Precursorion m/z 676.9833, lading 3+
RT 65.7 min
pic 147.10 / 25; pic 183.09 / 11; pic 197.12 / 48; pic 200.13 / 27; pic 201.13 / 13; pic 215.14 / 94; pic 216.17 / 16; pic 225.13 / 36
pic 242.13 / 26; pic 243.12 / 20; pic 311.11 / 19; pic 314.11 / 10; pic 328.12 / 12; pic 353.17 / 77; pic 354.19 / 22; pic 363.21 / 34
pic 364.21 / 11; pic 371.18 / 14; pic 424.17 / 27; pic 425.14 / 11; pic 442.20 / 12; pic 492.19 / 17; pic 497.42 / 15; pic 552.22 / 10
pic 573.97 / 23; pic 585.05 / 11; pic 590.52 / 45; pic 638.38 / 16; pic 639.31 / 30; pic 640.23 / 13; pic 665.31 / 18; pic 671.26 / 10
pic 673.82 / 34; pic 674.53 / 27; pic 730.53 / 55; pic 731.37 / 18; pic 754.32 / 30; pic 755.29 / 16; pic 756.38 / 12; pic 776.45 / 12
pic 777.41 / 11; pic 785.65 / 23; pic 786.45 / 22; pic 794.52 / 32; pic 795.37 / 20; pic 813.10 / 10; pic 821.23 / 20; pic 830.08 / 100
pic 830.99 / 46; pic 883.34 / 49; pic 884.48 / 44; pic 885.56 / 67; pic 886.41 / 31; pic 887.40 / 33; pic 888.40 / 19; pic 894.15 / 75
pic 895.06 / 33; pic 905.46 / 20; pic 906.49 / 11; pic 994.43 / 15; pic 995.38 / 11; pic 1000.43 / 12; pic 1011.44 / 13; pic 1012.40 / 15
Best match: ELQAQIAELQEDFESEK and a sodium ion in place of a proton (+21.982 Da), position not fixed by the fragments
P(correct): 90%
Competing matches: -
From protein: Myosin-10 (MYH10, P35580)
Protein's organism: Homo sapiens
Neutral mass: 2027.928 Da
Assigned peaks:
y1 +K: 147.10
y3 +SE: 363.21
y4 +E: 492.19
y5 +F: 639.31
y6 +D: 754.32
y7 +E[Cation:Na]: 905.46
y9^2+ +LQ: 573.97
y11^2+ +AE: 673.82
y12^2+ +I: 730.53
y13^2+ +Q: 794.52
y14^2+ +A: 830.08
y15^2+ +Q: 894.15
b3 +ELQ: 371.18
b4 +A: 442.20
b8: 883.34
b2-H2O: 225.13
b3-H2O: 353.17
b4-H2O: 424.17
b5-H2O: 552.22
a2: 215.14
y10^2+ or b11^2+: 638.38
parent-H2O^3+: 671.26
y3 isotope: 364.21
y5 isotope: 640.23
y6 isotope: 755.29
y7 isotope: 906.49

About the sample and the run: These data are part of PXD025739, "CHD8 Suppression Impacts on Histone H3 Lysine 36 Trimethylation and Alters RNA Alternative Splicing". The sample was taken from Homo sapiens. Recorded for this sample: strain: iPSC-derived neural progenitor line GM8330-8; material: nuclear fraction; treatment: CHD8 immunoprecipitation (antibody NB100-60417, N-terminal); extract: co-immunoprecipitate, in-gel trypsin digest. Peptides were produced with trypsin as the protease. MS instrument: Orbitrap Fusion | fragmentation: HCD. Fragment m/z values are accurate only to about 0.5.